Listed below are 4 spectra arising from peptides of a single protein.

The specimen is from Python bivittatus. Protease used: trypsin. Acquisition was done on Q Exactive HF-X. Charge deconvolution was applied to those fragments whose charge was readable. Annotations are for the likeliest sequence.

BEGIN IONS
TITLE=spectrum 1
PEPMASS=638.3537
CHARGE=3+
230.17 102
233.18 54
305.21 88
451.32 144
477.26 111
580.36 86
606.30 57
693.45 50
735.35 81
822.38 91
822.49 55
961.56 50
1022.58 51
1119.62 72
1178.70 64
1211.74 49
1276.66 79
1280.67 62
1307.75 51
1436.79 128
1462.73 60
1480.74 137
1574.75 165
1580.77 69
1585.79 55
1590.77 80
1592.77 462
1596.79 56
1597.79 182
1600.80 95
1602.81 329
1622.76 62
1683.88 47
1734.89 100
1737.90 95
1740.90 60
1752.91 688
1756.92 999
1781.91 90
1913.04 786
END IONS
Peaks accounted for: {"y1": 451.32, "y2": 580.36, "y3": 693.45, "y4": 822.49, "y7": 1178.70, "y8": 1307.75, "y9": 1436.79, "b2": 477.26, "b3": 606.30, "b4": 735.35, "b5": 822.38, "b10": 1462.73, "y5-NH3": 961.56, "parent": 1913.04, "intact tag": 305.21}
ID: [TMTpro]-GDEESIREIEK[TMTpro]
Est. probability: 99%

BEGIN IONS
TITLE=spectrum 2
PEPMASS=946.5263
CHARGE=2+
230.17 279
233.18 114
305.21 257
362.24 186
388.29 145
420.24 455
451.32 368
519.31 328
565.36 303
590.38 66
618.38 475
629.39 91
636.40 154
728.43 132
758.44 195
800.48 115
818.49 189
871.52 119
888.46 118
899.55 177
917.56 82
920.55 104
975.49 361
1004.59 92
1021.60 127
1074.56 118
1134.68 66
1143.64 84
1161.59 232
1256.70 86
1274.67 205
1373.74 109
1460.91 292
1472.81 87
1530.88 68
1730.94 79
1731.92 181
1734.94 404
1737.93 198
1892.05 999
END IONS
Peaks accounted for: {"y1": 451.32, "y2": 565.36, "y3": 728.43, "y4": 888.46, "y5": 975.49, "y6": 1074.56, "y7": 1161.59, "y8": 1274.67, "y9": 1373.74, "y10": 1472.81, "b1": 420.24, "b2": 519.31, "b3": 618.38, "b5": 818.49, "b6": 917.56, "b7": 1004.59, "b5-H2O": 800.48, "b6-H2O": 899.55, "a3": 590.38, "parent": 1892.05, "intact tag": 305.21}
ID: [TMTpro]-DVVLSVSC[Carbamidomethyl]YNK[TMTpro]
Est. probability: 99%

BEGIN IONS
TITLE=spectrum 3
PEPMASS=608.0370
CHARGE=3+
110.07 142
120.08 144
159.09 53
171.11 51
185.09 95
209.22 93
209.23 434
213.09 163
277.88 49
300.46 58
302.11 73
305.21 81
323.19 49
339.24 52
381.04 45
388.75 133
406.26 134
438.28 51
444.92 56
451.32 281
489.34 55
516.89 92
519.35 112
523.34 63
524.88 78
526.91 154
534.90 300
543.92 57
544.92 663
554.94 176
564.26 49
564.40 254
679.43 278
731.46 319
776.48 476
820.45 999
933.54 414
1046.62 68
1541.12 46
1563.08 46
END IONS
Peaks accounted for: {"y1": 451.32, "y2": 564.40, "y3": 679.43, "y4": 776.48, "y4++": 388.75, "b1": 406.26, "b2": 519.35, "b4": 820.45, "b5": 933.54, "b6": 1046.62, "int(PD-CO)": 185.09, "int(PD)": 213.09, "int(WD)": 302.11, "imm W": 159.09, "intact tag": 305.21}
ID: [TMTpro]-TLWDLIPDLK[TMTpro]
Est. probability: 99%

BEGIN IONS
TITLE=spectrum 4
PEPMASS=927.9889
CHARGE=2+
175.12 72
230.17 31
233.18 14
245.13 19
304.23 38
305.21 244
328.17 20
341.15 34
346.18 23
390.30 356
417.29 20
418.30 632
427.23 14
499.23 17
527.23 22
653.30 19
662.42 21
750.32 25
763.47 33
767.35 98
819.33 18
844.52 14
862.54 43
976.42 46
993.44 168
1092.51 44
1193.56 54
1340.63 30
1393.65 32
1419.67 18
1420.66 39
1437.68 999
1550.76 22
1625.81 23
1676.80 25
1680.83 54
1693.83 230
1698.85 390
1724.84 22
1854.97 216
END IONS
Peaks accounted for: {"y1": 175.12, "y4": 653.30, "y5": 767.35, "y7": 993.44, "y8": 1092.51, "y9": 1193.56, "y10": 1340.63, "y11": 1437.68, "b1": 418.30, "b3": 662.42, "b4": 763.47, "b5": 862.54, "y5-NH3": 750.32, "y7-NH3": 976.42, "y11-H2O": 1419.67, "y11-NH3": 1420.66, "b5-H2O": 844.52, "a1": 390.30, "parent": 1854.97, "int(PF)": 245.13, "int(PFT-H2O)": 328.17, "int(PEN)": 341.15, "int(PFT)": 346.18, "int(PENW)": 527.23, "int(PENWYE)": 819.33, "intact tag": 305.21}
ID: [TMTpro]-IPFTVPENWYER
Est. probability: 99%

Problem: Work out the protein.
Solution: Leucine-rich PPR motif-containing protein, mitochondrial (LRPPRC, A0A9F2NB06).

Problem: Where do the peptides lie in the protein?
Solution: IPFTVPENWYER (989-1000), DVVLSVSCYNK (1044-1054), GDEESIREIEK (1135-1145), TLWDLIPDLK (1285-1294).

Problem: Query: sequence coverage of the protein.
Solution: 44 out of 1377 residues (3%).